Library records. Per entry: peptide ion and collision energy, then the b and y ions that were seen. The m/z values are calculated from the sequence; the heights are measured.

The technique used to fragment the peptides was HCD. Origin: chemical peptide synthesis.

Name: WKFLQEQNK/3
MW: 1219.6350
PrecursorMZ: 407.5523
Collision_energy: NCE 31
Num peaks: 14
147.113 76 y1
158.094 2 b2^2
195.111 7 y3^2
261.156 98 y2
288.171 10 b4^2
315.182 15 b2
389.214 32 y3
462.250 30 b3
517.785 53 y8^2
518.257 100 y4
575.334 7 b4
646.315 39 y5
759.400 43 y6
906.468 32 y7

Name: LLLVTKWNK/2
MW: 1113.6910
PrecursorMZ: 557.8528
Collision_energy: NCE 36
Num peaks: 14
147.113 13 y1
227.175 100 b2
261.156 18 y2
338.692 1 y5^2
340.259 14 b3
388.227 8 y6^2
444.769 14 y7^2
447.235 44 y3
501.311 7 y8^2
575.330 17 y4
676.378 58 y5
775.446 44 y6
888.530 49 y7
1001.614 6 y8

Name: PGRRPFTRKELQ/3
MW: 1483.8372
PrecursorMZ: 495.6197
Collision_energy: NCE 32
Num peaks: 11
147.076 100 y1
234.146 64 b4^2
260.160 14 y2
467.284 13 b4
509.788 15 y8^2
548.828 18 b9^2
587.838 13 y9^2
613.349 28 b10^2
669.891 26 b11^2
673.399 14 y5
1018.568 50 y8

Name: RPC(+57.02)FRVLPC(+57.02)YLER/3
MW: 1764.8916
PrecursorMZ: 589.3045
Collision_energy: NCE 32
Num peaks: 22
175.119 70 y1
254.161 4 b2
304.162 5 y2
359.184 23 b5^2
408.719 4 b6^2
414.192 3 b3
417.246 4 y3
419.200 24 y6^2
465.261 13 b7^2
475.742 2 y7^2
580.309 21 y4
593.802 25 b9^2
675.334 28 b10^2
676.861 7 y10^2
731.876 23 b11^2
740.340 13 y5
756.876 8 y11^2
796.397 66 b12^2
805.403 100 y12^2
837.392 70 y6
950.476 11 y7
1049.545 10 y8

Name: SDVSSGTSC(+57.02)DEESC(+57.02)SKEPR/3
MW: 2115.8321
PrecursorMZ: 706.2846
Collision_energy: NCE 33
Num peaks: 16
203.066 14 b2
272.172 100 y2
302.135 12 b3
401.214 19 y3
432.206 11 y7^2
616.341 9 y5
698.777 20 y11^2
742.293 23 y12^2
821.328 35 y14^2
863.404 37 y7
864.844 76 y15^2
908.360 18 y16^2
971.867 14 b18^2
992.447 20 y8
1121.489 18 y9
1236.516 16 y10

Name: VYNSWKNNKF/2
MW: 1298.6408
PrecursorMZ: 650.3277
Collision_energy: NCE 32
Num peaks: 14
166.086 18 y1
263.139 81 b2
294.181 33 y2
377.182 25 b3
462.240 7 y7^2
464.214 8 b4
519.262 33 y8^2
522.267 25 y4
600.793 44 y9^2
836.441 24 y6
923.473 49 y7
1006.474 10 b8
1037.516 100 y8
1200.580 20 y9

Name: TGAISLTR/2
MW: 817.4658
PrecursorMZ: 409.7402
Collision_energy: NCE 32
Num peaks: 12
159.076 68 b2
175.119 33 y1
230.114 45 b3
276.167 5 y2
295.187 2 y5^2
343.198 1 b4
389.251 11 y3
430.230 1 b5
476.283 100 y4
589.367 53 y5
660.404 32 y6
717.425 30 y7

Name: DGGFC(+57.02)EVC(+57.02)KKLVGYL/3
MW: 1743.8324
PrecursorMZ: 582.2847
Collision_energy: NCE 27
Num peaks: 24
132.102 61 y1
173.056 36 b2
230.077 27 b3
295.165 11 y2
352.187 4 y3
377.146 5 b4
410.768 4 y7^2
451.255 4 y4
490.784 4 y8^2
537.176 2 b5
540.318 5 y9^2
604.839 14 y10^2
647.800 2 b11^2
666.219 4 b6
684.854 100 y11^2
692.434 4 y6
725.844 4 b13^2
758.389 56 y12^2
765.287 2 b7
786.899 94 y13^2
807.376 16 b14^2
815.410 20 y14^2
980.560 4 y8
1079.628 2 y9

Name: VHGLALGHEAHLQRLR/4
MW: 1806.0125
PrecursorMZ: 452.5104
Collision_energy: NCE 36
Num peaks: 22
175.119 46 y1
237.135 49 b2
288.203 9 y2
294.156 12 b3
343.227 4 y5^2
387.220 41 y9^3
406.227 17 y10^3
407.240 7 b4
411.756 17 y6^2
443.921 11 y11^3
447.275 68 y7^2
467.600 9 y12^3
478.277 15 b5
511.796 90 y8^2
524.302 3 y14^3
569.989 3 y15^3
580.326 30 y9^2
608.837 100 y10^2
648.383 3 b7
665.379 40 y11^2
700.897 56 y12^2
785.950 12 y14^2